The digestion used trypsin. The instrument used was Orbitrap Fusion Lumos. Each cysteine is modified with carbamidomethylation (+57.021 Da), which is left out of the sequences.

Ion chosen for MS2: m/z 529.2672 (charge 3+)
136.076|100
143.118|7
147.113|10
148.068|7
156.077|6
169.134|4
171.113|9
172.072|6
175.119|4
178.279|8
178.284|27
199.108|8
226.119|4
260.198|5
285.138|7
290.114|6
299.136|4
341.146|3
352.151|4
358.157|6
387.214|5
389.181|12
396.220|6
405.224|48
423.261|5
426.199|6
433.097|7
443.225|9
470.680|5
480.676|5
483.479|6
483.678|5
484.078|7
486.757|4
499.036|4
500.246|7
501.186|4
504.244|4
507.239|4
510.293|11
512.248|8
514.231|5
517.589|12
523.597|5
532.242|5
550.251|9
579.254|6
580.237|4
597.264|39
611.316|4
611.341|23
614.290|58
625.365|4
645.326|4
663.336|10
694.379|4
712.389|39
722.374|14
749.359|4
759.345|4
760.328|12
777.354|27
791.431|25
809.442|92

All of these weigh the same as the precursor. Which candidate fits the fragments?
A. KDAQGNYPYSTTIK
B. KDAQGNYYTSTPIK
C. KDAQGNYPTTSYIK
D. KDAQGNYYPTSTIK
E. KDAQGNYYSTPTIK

Candidate C, KDAQGNYPTTSYIK. A count of matched b and y ions gives 11 for A, 10 for B, 14 for C, 10 for D and 11 for E.

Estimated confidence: 99%
Peak identities:
mz,ion
147.113,y1 +K
260.198,y2 +I
423.261,y3 +Y
510.293,y4 +S
611.341,y5 +T
712.389,y6 +T
809.442,y7 +P
405.224,y7²⁺
486.757,y8²⁺ +Y
443.225,b4
500.246,b5 +G
614.290,b6 +N
777.354,b7 +Y
389.181,b7²⁺
694.379,y6-H2O
791.431,y7-H2O
396.220,y7-H2O²⁺
226.119,b2-H2O
426.199,b4-NH3
597.264,b6-NH3
299.136,b6-NH3²⁺
759.345,b7-H2O
760.328,b7-NH3
749.359,a7
523.597,precursor-NH3³⁺
171.113,internal-PT-CO
172.072,internal-GN
199.108,internal-PT
352.151,internal-TSY
550.251,internal-PTTSY
663.336,internal-PTTSYI
136.076,imm Y